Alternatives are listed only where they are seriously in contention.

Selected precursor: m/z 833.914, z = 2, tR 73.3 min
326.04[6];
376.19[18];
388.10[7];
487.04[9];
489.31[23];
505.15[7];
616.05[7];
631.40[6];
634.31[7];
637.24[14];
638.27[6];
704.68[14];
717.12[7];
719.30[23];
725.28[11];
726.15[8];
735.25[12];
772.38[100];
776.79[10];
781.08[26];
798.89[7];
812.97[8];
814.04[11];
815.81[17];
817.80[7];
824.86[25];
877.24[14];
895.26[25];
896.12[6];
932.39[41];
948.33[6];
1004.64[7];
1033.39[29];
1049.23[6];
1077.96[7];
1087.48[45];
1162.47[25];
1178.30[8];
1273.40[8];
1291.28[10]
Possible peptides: {"EEFVETC(cam)PGELK(tmt)": "very strong"}
Modified residues: carbamidomethylation on C7 and a TMT 6/10/11-plex tag on K12
Calculated monoisotopic mass: 1665.8123 Da
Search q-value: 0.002
Protein: Microtubule-associated protein 2 (Map2, P20357)
Neutral mass: 1665.813 Da
Assignments: 376.19 (y_1), 489.31 (y_2), 772.38 (y_5), 932.39 (y_6), 1033.39 (y_7), 1162.47 (y_8), 631.40 (y_9++), 704.68 (y_10++), 505.15 (b_4), 634.31 (b_5), 735.25 (b_6), 895.26 (b_7), 1049.23 (b_9), 1178.30 (b_10), 388.10 (b_3-H2O), 487.04 (b_4-H2O), 616.05 (b_5-H2O), 717.12 (b_6-H2O), 877.24 (b_7-H2O), 1273.40 (b_11-H2O), 824.86 (parent-H2O++), 896.12 (b_7 isotope)

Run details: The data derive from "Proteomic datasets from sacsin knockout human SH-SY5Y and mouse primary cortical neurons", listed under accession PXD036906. Material from Mus musculus was analysed. Peptides were produced with trypsin as the protease. Method used for fragmentation: CID. Fragment tolerance: 0.5 m/z.